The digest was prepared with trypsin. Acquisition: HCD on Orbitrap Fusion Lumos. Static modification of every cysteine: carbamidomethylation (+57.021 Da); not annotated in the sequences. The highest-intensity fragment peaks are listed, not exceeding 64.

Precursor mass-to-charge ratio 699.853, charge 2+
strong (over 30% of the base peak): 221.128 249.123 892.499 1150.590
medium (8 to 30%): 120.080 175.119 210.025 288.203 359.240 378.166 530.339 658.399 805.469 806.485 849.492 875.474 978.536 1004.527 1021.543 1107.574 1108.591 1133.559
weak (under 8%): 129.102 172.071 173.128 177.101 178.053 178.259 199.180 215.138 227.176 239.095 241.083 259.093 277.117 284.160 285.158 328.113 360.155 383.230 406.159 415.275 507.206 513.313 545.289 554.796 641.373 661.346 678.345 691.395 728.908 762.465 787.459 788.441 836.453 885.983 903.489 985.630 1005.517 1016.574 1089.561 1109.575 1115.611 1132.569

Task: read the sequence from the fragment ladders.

At charge 2+, a precursor m/z of 699.853 gives a neutral mass of 1397.691 Da.

y-ion ladder, read starting at the C-terminus, from H2O plus a proton (19.018):
y1 175.119: +156.101 = R
y2 288.203: +113.084 = L/I
y3 359.240: +71.037 = A
y4 530.339: +171.099 = K(+43.01)
y5 658.399: +128.060 = Q
y6 805.469: +147.070 = F
y7 892.499: +87.030 = S
y8 1021.543: +129.044 = E
y9 1150.590: +129.047 = E
Between the last y ion and the whole peptide (MH+): 248.11 = a gap (could be F + T, in either order)

b series, read from the N-terminus, starting from a proton (1.007):
b2 249.123: +248.116 = a gap (could be F + T, in either order)
b3 378.166: +129.043 = E
b4 507.206: +129.040 = E

So far the sequence reads {248.116}EESFQK[Carbamyl]ALR, with masses in place of the unread parts. Leu and Ile weigh the same, so both are written L.

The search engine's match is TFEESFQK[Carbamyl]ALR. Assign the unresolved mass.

248.116: TF, 248.116 by calculation
Total: 1397.694 Da calculated, 1397.691 Da from the precursor.

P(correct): 0.90
Fragment annotation: {"y1": 175.119, "y2": 288.203, "y3": 359.240, "y4": 530.339, "y5": 658.399, "y6": 805.469, "y7": 892.499, "y8": 1021.543, "y9": 1150.590, "b2": 249.123, "b3": 378.166, "b4": 507.206, "y4-NH3": 513.313, "y5-NH3": 641.373, "y6-NH3": 788.441, "y7-NH3": 875.474, "y9-H2O": 1132.569, "y9-NH3": 1133.559, "b3-H2O": 360.155, "a2": 221.128, "int EE-H2O": 241.083, "int EE": 259.093, "int FE": 277.117, "int FEE": 406.159, "imm(F)": 120.080}